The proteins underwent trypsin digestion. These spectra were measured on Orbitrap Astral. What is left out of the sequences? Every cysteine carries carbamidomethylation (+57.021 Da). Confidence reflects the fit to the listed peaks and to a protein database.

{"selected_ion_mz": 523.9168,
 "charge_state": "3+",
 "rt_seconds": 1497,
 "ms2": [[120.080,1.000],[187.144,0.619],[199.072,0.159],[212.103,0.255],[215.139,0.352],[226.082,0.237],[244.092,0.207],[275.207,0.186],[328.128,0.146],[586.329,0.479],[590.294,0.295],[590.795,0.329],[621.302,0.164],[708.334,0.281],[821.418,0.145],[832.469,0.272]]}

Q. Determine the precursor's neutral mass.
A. Evaluating 3 × (m/z − 1.00728) gives 1568.729 Da.

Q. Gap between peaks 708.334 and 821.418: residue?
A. The gap amounts to 113.084; the matching residue is leucine or isoleucine (L/I) at residue mass 113.084.

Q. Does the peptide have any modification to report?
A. No modifications to list.

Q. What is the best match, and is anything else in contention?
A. ENFPNFLSACDKK - secure, 99%

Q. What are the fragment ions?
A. 120.08 -> imm. F | 212.10 -> internal PN | 226.08 -> b2-18 | 244.09 -> b2 | 275.21 -> y2 | 590.29 -> y10(2+) | 590.80 -> y10(2+) 13C | 621.30 -> y5 | 708.33 -> y6 | 821.42 -> y7

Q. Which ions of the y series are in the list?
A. y2, y5, y6, y7 and y10.

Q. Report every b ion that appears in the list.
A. b2.

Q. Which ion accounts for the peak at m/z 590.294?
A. m/z 590.294 is labelled y10(2+), which refers to the last 10 residues (PNFLSACDKK), charge 2+.

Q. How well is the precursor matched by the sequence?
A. We calculate m/z 523.9171, so the error is -0.5 ppm.